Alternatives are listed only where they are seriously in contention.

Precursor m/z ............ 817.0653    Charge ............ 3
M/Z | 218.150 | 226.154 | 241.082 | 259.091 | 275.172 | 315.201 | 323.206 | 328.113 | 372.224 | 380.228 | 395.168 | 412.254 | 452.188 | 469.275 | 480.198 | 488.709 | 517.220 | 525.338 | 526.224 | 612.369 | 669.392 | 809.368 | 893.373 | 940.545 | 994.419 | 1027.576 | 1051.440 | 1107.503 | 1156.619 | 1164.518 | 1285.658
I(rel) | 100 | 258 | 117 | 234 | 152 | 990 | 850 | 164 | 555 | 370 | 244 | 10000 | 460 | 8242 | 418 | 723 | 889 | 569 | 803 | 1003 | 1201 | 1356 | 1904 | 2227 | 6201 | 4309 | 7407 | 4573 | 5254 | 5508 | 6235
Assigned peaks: 218.150 -> y2 +KA; 315.201 -> y3 +P; 412.254 -> y4 +P; 525.338 -> y5 +L; 612.369 -> y6 +S; 940.545 -> y9 +TNL; 1027.576 -> y10 +S; 1156.619 -> y11 +E; 1285.658 -> y12 +E; 452.188 -> b3 +[+57.0215]-QEH; 893.373 -> b7; 994.419 -> b8 +T; 1051.440 -> b9 +G; 526.224 -> b9 2+; 1164.518 -> b10 +I; 488.709 -> b8-H2O 2+; 517.220 -> b9-H2O 2+; 226.154 -> internal PK; 241.082 -> internal EE-H2O; 259.091 -> internal EE; 323.206 -> internal PPK
Putative IDs:
  [+57.0215]-QEHPESQTGIEESTNLSLPPKA: 40%
  QEH[+57.0215]PESQTGIEESTNLSLPPKA: 25%
Too few site-determining ions to place the modification firmly.
Observed mass: 2448.174 Da

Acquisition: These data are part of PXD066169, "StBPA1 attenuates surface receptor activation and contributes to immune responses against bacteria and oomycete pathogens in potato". The sample was sourced from Solanum tuberosum. Conditions of this sample: material: recombinant protein (GST-StBPA) in vitro kinase reaction; treatment: MBP-StBAK1 kinase domain. The proteins underwent trypsin digestion. Instrument of acquisition: Q Exactive.